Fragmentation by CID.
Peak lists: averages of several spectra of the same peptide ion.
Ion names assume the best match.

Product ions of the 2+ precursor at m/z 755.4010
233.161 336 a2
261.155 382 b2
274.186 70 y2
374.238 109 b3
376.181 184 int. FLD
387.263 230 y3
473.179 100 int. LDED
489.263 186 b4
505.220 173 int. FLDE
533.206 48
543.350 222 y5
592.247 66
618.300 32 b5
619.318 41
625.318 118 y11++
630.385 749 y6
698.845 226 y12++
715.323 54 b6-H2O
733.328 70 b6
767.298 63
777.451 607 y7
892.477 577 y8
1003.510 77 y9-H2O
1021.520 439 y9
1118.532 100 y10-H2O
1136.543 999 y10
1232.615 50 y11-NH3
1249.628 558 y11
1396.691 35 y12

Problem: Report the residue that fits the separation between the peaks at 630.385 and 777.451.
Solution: The difference is 147.066, which corresponds to phenylalanine (F), residue mass 147.068.

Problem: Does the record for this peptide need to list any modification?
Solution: No, none.

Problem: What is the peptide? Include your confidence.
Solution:
1. IFLDEDFSGVLVR - 99%